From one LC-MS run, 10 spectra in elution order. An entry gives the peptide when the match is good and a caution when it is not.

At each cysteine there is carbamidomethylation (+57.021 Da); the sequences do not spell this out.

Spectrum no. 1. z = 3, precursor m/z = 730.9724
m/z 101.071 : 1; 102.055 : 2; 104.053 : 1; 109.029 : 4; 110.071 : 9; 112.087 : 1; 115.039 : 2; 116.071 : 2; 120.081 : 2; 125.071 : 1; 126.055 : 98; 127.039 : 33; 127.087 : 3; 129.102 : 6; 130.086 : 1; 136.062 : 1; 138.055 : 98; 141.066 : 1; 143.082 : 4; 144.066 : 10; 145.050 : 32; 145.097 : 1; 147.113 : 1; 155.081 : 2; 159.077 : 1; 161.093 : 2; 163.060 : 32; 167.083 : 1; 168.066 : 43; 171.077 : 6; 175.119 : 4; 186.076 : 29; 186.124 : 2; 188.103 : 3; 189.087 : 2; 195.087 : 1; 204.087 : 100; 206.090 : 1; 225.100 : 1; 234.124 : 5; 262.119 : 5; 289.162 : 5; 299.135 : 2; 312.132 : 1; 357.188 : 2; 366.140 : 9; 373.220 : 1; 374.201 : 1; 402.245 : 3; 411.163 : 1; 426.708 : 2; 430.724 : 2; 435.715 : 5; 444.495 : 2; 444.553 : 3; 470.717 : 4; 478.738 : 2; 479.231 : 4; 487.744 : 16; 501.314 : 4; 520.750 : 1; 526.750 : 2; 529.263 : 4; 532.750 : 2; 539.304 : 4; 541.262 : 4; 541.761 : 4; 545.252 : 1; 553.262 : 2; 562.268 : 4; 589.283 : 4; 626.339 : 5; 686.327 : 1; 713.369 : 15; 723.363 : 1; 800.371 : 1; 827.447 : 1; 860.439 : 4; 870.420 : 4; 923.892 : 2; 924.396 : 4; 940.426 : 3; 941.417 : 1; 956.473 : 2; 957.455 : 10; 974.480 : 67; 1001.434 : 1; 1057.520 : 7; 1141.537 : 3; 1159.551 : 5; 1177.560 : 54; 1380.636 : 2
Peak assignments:
Imm-H	110.071
Imm-R-NH3	112.087
Imm-F	120.081
ox HexNAc fragment	138.055
ox HexNAc fragment	144.066
ox HexNAc-2H2O	168.066
y1	175.119
ox HexNAc-H2O	186.076
ox HexNAc	204.087
int SH	225.100
a2	234.124
b2	262.119
y2	289.162
int SSH	312.132
y6++	357.188
ox HexHexNAc	366.140
y3	402.245
y7++	430.724
Y0++	487.744
y4	539.304
Y1++	589.283
y5	626.339
b6	686.327
y6	713.369
b7	800.371
y7	860.439
Y0	974.480
Y1	1177.560
Y2	1380.636
What it could be:
1. N(HexNAc2Hex5)FSSHINR 90%
Intensity explained: 59% | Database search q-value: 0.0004 | Protein match: 5'-3' exonuclease PLD4 (Pld4, Q8BG07) | Protein's organism: Mus musculus

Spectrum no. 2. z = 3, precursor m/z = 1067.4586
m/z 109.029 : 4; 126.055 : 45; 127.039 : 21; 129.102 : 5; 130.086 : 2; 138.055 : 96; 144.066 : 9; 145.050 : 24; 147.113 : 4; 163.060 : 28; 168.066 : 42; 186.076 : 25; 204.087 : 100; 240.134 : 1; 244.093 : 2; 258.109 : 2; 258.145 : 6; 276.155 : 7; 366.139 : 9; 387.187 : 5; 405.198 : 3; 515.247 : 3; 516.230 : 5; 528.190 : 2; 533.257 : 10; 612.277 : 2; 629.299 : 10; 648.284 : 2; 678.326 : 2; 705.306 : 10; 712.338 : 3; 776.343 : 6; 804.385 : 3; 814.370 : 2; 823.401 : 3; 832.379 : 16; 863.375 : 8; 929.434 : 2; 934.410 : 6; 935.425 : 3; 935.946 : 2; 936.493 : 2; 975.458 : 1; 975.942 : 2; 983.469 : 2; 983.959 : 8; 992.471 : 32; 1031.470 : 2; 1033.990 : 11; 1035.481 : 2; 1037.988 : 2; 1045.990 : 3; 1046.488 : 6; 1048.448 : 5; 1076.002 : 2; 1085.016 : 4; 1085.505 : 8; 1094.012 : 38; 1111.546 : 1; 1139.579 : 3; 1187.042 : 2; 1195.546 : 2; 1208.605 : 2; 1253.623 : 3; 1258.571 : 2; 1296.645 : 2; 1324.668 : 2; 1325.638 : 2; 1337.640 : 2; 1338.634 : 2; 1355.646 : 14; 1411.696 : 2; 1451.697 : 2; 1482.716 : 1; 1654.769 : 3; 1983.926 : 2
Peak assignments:
y1-H2O	129.102
y1-NH3	130.086
ox HexNAc fragment	138.055
ox HexNAc fragment	144.066
y1	147.113
ox HexNAc-2H2O	168.066
ox HexNAc-H2O	186.076
ox HexNAc	204.087
int DQ	244.093
int QE	258.109
y2-H2O	258.145
y2	276.155
ox HexHexNAc	366.139
y3-H2O	387.187
y3	405.198
y4-H2O	515.247
y4-NH3	516.230
ox Hex2HexNAc	528.190
y4	533.257
b6-NH3	612.277
b6	629.299
y5	648.284
y13++	678.326
y6	705.306
y7	776.343
b8	823.401
y8	863.375
y9	934.410
b9	936.493
Y0++	992.471
y10	1048.448
Y1++	1094.012
Y2++	1195.546
b12	1208.605
y13-H2O	1337.640
y13-H2O M+1	1338.634
y13	1355.646
b15	1451.697
Y0	1983.926
What it could be:
1. NGTRAEPPLNASAGDQEEK + an N-glycan of composition HexNAc2Hex5 (+1216.423 Da) (site open) 90%

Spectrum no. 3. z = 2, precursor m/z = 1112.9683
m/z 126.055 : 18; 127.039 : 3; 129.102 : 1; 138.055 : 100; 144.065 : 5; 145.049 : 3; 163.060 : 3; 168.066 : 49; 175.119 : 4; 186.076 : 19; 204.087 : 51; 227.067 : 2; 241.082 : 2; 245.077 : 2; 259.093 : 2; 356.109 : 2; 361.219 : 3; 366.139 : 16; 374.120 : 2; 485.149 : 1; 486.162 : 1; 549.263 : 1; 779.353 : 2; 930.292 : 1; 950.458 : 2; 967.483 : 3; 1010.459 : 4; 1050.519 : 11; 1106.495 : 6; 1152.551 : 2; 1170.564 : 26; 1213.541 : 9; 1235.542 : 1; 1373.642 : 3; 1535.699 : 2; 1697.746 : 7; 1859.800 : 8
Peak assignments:
ox HexNAc fragment	138.055
ox HexNAc fragment	144.065
ox HexNAc-2H2O	168.066
y1	175.119
ox HexNAc-H2O	186.076
ox HexNAc	204.087
y3	361.219
ox HexHexNAc	366.139
Y0	967.483
Y1	1170.564
Y2	1373.642
Y3	1535.699
Y4	1697.746
Y5	1859.800
What it could be:
1. VN(HexNAc3Hex4)YTEVSR 90%
Intensity explained: 78% | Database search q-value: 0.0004 | Protein match: Alpha-N-acetylgalactosaminidase (Naga, Q9QWR8) | Protein's organism: Mus musculus

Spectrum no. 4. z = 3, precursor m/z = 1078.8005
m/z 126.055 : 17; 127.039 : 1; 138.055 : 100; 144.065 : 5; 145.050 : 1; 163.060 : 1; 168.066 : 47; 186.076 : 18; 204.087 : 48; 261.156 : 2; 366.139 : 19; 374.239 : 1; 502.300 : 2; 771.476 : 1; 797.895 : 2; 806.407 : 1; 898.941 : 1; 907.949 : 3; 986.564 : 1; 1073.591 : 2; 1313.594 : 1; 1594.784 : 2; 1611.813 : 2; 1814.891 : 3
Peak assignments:
ox HexNAc fragment	138.055
ox HexNAc fragment	144.065
ox HexNAc-2H2O	168.066
ox HexNAc-H2O	186.076
ox HexNAc	204.087
y2	261.156
ox HexHexNAc	366.139
y3	374.239
y4	502.300
y7	771.476
Y0++	806.407
Y1++	907.949
y10	986.564
y11	1073.591
Y0	1611.813
Y1	1814.891
What it could be:
1. EASN(HexNAc4Hex5)HSSGAGLVQINK 90%
Intensity explained: 91% | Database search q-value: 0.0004 | Protein match: Cation-dependent mannose-6-phosphate receptor (M6pr, P24668) | Protein's organism: Mus musculus

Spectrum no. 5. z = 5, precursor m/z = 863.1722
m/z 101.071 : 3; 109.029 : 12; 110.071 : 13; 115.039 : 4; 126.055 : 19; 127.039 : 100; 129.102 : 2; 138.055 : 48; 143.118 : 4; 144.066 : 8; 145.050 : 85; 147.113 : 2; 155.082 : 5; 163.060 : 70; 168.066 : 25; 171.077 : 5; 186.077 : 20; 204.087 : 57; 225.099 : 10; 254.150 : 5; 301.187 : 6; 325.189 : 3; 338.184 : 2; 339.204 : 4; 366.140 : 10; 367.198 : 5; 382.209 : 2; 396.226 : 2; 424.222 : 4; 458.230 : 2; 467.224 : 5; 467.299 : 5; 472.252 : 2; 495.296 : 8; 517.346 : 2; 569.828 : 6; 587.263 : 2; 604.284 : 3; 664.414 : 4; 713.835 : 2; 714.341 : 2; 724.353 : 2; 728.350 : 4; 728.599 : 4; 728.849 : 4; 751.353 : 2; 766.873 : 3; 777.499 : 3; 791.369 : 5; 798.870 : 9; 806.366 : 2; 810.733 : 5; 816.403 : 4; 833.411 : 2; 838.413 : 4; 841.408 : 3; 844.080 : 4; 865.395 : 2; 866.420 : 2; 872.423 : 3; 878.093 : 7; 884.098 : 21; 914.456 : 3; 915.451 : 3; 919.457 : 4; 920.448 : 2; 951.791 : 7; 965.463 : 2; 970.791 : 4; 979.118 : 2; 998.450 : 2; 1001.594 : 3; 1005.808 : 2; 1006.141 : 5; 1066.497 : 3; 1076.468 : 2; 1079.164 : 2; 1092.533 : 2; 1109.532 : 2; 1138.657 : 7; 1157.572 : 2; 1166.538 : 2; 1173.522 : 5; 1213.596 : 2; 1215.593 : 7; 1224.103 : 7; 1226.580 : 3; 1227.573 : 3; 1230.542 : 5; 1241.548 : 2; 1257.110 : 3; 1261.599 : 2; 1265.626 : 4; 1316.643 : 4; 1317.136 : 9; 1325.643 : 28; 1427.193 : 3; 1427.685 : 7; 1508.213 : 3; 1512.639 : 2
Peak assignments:
Imm-H	110.071
y1-H2O	129.102
ox HexNAc fragment	138.055
ox HexNAc fragment	144.066
y1	147.113
ox HexNAc-2H2O	168.066
ox HexNAc-H2O	186.077
ox HexNAc	204.087
b2	225.099
b3	338.184
ox HexHexNAc	366.140
b4	467.224
y4	517.346
y9++	569.828
b5	604.284
y5	664.414
b6	751.353
y6	777.499
Y0+++	816.403
b7	865.395
Y1+++	884.098
Y2+++	951.791
y8	1001.594
Y3+++	1005.808
Y3+++ M+1	1006.141
y9	1138.657
Y0++	1224.103
Y1++	1325.643
Y2++	1427.193
Y2++ M+1	1427.685
Y3++	1508.213
What it could be:
1. HSIEHFNN(HexNAc2Hex9)NTDHSHLFTLRK 90%
Intensity explained: 39% | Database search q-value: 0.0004 | Protein match: Kininogen-1 (Kng1, O08677) | Protein's organism: Mus musculus

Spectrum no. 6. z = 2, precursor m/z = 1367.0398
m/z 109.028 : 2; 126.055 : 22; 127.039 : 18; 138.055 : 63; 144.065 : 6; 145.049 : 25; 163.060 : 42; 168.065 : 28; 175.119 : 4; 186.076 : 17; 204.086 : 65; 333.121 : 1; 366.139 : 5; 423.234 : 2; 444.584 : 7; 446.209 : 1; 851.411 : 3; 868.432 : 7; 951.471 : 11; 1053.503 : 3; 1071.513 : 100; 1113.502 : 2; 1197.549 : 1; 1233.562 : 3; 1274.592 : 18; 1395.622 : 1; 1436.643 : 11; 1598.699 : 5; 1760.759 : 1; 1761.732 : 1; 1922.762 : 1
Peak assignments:
ox HexNAc fragment	138.055
ox HexNAc fragment	144.065
ox HexNAc-2H2O	168.065
y1	175.119
ox HexNAc-H2O	186.076
ox HexNAc	204.086
b3	333.121
ox HexHexNAc	366.139
y3	423.234
b4	446.209
Y0	868.432
Y1	1071.513
Y2	1274.592
Y3	1436.643
Y4	1598.699
Y5	1760.759
What it could be:
1. MSN(HexNAc2Hex9)ITFR 90%
Intensity explained: 70% | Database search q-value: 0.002 | Protein match: Prenylcysteine oxidase 1 (Pcyox1, Q9CQF9) | Protein's organism: Mus musculus

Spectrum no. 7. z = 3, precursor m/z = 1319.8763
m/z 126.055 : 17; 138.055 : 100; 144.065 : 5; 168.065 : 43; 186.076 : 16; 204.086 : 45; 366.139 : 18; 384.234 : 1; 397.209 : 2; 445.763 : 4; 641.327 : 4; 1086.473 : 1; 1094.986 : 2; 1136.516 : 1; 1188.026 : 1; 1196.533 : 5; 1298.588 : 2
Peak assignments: nothing assigned
What it could be: unassigned

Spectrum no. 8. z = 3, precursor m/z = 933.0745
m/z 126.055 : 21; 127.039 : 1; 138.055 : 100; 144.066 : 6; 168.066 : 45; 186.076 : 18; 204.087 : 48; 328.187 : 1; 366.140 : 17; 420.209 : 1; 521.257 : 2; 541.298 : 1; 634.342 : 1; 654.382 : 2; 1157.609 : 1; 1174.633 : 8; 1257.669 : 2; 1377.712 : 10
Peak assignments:
ox HexNAc fragment	138.055
ox HexNAc fragment	144.066
ox HexNAc-2H2O	168.066
ox HexNAc-H2O	186.076
ox HexNAc	204.087
b3	328.187
ox HexHexNAc	366.140
y4	420.209
y5	521.257
b5	541.298
y6	634.342
b6	654.382
Y0	1174.633
Y1	1377.712
What it could be:
1. IVDVN(HexNAc4Hex5)LTSEGK 90%
Intensity explained: 91% | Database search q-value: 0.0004 | Protein match: Transmembrane 9 superfamily member 3 (Tm9sf3, Q9ET30) | Protein's organism: Mus musculus

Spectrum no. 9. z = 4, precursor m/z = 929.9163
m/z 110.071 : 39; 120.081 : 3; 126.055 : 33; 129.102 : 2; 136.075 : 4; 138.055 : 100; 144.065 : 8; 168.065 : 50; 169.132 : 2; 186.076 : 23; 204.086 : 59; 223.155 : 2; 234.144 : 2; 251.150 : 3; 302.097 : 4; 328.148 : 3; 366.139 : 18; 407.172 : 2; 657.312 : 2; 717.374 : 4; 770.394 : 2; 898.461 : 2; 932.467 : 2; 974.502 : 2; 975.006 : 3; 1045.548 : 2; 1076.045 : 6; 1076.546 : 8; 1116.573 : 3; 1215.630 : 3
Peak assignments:
Imm-H	110.071
Imm-F	120.081
y1-H2O	129.102
Imm-Y	136.075
ox HexNAc fragment	138.055
ox HexNAc fragment	144.065
ox HexNAc-2H2O	168.065
ox HexNAc-H2O	186.076
ox HexNAc	204.086
int IH-CO	223.155
y2	234.144
int IH	251.150
ox HexHexNAc	366.139
b3	407.172
b5	657.312
b6	770.394
b7	898.461
Y0++	974.502
Y0++ M+1	975.006
Y1++	1076.045
Y1++ M+1	1076.546
b9	1116.573
b10	1215.630
What it could be:
1. YWGIHLQAFVQNGTVSK plus an N-glycan near 1769 Da; its composition is open 90%

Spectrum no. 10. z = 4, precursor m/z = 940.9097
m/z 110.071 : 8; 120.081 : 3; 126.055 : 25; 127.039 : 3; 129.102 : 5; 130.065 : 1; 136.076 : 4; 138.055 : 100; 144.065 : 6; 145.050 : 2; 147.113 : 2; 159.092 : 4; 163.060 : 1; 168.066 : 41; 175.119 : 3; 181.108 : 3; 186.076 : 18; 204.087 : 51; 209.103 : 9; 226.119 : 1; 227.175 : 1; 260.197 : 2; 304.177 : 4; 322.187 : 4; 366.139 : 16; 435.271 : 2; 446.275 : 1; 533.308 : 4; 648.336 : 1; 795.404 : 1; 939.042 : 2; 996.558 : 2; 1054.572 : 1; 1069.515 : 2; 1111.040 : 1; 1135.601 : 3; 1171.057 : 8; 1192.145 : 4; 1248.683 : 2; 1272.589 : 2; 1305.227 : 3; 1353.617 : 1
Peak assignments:
Imm-F	120.081
y1-H2O	129.102
ox HexNAc fragment	138.055
ox HexNAc fragment	144.065
y1	147.113
Imm-W	159.092
ox HexNAc-2H2O	168.066
ox HexNAc-H2O	186.076
ox HexNAc	204.087
y2	260.197
ox HexHexNAc	366.139
y3	446.275
y4	533.308
y5	648.336
y6	795.404
Y0++	1069.515
Y1++	1171.057
Y2++	1272.589
Y3++	1353.617
What it could be:
1. MGDREALGN(HexNAc4Hex5)ASQLFDSWLK 90%
Intensity explained: 75% | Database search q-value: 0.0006 | Protein match: Glutamyl aminopeptidase (Enpep, P16406) | Protein's organism: Mus musculus

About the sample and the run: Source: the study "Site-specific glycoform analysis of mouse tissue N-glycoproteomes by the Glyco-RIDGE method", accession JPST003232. The sample was sourced from Mus musculus. Proteolysis: trypsin. Measured on LTQ Orbitrap Velos.